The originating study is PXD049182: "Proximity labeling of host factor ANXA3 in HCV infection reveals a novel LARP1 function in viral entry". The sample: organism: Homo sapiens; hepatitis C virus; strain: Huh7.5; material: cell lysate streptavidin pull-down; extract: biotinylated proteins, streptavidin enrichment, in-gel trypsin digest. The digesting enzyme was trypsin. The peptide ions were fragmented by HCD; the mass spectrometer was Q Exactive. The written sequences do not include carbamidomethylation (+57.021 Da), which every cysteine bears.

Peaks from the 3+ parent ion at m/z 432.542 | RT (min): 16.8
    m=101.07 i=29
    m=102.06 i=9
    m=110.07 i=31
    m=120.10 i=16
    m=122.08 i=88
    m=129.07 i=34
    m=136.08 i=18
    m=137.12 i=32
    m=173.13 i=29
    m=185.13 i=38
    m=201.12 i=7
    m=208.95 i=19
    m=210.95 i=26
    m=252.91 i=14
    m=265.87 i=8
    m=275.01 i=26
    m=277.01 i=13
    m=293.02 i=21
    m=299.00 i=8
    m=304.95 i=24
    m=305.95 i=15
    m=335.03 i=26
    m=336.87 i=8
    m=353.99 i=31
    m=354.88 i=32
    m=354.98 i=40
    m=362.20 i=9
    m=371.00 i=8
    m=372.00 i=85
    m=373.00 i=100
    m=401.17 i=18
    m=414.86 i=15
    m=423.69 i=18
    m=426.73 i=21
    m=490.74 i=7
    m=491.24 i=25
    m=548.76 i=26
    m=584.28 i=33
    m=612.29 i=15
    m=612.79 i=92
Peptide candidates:
* AGADEER[Label:13C(6)15N(4)]AETAR[Label:13C(6)15N(4)] [99%]
Chemical formula: C37[13C]12H82N10[15N]8O22; Monoisotopic mass: 1294.6016 Da; Explained intensity: 28%; Bonds covered: 7 of 11; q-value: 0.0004; Neutral mass: 1294.604 Da; Residues the ladder does not order: R7-A11
Peaks accounted for:
    m=101.07 i=29 "a2"
    m=102.06 i=9 "immonium E"
    m=110.07 i=31 "none"
    m=120.10 i=16 "none"
    m=122.08 i=88 "none"
    m=129.07 i=34 "b2"
    m=136.08 i=18 "none"
    m=137.12 i=32 "none"
    m=173.13 i=29 "none"
    m=185.13 i=38 "y1"
    m=201.12 i=7 "none"
    m=208.95 i=19 "none"
    m=210.95 i=26 "none"
    m=252.91 i=14 "none"
    m=265.87 i=8 "none"
    m=275.01 i=26 "none"
    m=277.01 i=13 "none"
    m=293.02 i=21 "none"
    m=299.00 i=8 "none"
    m=304.95 i=24 "none"
    m=305.95 i=15 "none"
    m=335.03 i=26 "none"
    m=336.87 i=8 "none"
    m=353.99 i=31 "none"
    m=354.88 i=32 "none"
    m=354.98 i=40 "none"
    m=362.20 i=9 "y6^2"
    m=371.00 i=8 "none"
    m=372.00 i=85 "none"
    m=373.00 i=100 "none"
    m=401.17 i=18 "none"
    m=414.86 i=15 "none"
    m=423.69 i=18 "none"
    m=426.73 i=21 "y7^2"
    m=490.74 i=7 "none"
    m=491.24 i=25 "y8^2"
    m=548.76 i=26 "y9^2"
    m=584.28 i=33 "y10^2"
    m=612.29 i=15 "none"
    m=612.79 i=92 "y11^2"